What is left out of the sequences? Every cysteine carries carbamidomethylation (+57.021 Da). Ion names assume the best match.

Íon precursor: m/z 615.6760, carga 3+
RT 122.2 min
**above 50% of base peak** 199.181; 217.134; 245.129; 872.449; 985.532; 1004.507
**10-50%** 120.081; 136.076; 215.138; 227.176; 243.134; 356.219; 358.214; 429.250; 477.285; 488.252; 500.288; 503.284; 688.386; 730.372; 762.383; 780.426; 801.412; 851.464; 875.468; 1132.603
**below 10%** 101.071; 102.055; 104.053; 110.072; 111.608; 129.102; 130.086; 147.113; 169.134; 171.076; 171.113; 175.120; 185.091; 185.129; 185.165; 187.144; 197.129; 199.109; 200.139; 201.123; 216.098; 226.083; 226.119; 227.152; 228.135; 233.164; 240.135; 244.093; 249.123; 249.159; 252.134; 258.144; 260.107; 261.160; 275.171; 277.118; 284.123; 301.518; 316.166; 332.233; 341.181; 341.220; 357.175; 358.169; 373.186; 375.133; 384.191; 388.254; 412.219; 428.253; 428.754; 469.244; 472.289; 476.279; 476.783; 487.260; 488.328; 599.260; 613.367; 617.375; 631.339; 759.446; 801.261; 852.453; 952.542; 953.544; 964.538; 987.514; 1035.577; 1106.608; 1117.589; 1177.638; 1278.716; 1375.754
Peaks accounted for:
- 147.113: y1 +K
- 332.233: y3 +KG
- 780.426: y7
- 851.464: y8 +A
- 964.538: y9 +I
- 1035.577: y10 +A
- 1106.608: y11 +A
- 1177.638: y12 +A
- 1278.716: y13 +T
- 1375.754: y14 +P
- 688.386: y14(2+)
- 227.176: b2 +II
- 341.220: b3 +N
- 129.102: y1-18
- 130.086: y1-17
- 429.250: y4-18
- 631.339: y13-17(2+)
- 801.412: y16-17(2+)
- 199.181: a2
- 341.181: internal PTAA
- 357.175: internal INE
- 412.219: internal PTAAA
- 102.055: Imm-E
- 136.076: Imm-Y
Ranked matches: {"IINEPTAAAIAYGLDKGK": "99%"}
Mods: none
Elemental formula: C83H137N21O26
Precursor error: +1.0 ppm
Matched intensity: 31%

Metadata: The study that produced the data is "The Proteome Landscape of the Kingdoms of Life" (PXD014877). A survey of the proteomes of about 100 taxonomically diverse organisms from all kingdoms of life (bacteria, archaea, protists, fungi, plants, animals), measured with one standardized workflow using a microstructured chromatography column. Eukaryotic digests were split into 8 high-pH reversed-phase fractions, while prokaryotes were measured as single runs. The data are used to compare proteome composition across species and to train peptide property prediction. Sample conditions: organism: Gallus gallus; fraction: high-pH fraction 7. Peptides were generated by digestion with trypsin. The spectra come from Q Exactive, and fragmentation was by HCD.